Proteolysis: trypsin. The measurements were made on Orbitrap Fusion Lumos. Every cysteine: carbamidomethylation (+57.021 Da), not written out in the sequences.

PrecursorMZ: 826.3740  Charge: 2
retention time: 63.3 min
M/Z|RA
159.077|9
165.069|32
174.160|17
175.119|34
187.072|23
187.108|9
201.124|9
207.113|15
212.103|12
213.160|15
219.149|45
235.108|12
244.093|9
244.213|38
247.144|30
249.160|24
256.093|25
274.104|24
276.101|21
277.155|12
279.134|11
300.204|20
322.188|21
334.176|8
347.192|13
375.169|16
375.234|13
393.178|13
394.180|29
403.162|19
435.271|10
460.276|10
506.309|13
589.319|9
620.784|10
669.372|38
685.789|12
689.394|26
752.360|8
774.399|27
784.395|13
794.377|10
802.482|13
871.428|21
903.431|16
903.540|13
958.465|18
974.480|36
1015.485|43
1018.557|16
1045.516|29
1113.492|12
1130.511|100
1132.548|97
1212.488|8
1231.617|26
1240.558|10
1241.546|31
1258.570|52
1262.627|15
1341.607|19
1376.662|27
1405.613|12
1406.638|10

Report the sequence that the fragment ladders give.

The 2+ precursor ion, m/z 826.3740, has neutral mass 1650.733 Da.

Series: y; read from: C-terminus; start: water plus a proton (19.018):
y1 175.119: +156.101 = R
y2 322.188: +147.069 = F
y3 435.271: +113.083 = L/I
y4 506.309: +71.038 = A
y5 669.372: +163.063 = Y
y6 784.395: +115.023 = D
y7 871.428: +87.033 = S
y8 958.465: +87.037 = S
y9 1015.485: +57.020 = G
y10 1130.511: +115.026 = perhaps D
y11 1258.570: +128.059 = Q
y12 1405.613: +147.043 = M(+15.99)
Step from the final y ion to the whole peptide (MH+): 246.13 = a gap consistent with F + V

The b series is read from the N-terminus and starts from a proton (1.007):
b2 247.144: +246.137 = a gap consistent with F + V
b3 394.180: +147.036 = M(+15.99)

That gives (246.137 Da)M[Oxidation]Q(115.026 Da)GSSDYALFR; these steps do not settle the rest. I and L are not distinguished.

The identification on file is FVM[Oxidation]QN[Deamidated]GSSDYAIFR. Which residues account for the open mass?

FV weighs 246.137, for the gap of 246.137.
N[Deamidated] weighs 115.027, for the gap of 115.026.
Whole peptide: calculated 1650.735 Da, measured 1650.733.

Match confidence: very high
Ions assigned: 1130.511 y10 | 1258.570 y11 | 219.149 a2 | 1015.485 y9 | 669.372 y5 | 175.119 y1 | 1241.546 y11-NH3 | 247.144 b2 | 394.180 b3 | 871.428 y7 | 322.188 y2 | 1341.607 y12-CH4SO | 958.465 y8 | 375.169 int. VM[Oxidation]Q | 506.309 y4 | 784.395 y6 | 1113.492 y10-NH3 | 1405.613 y12 | 1240.558 y11-H2O | 620.784 y11-H2O²⁺ | 435.271 y3 | 794.377 precursor-CH4SO²⁺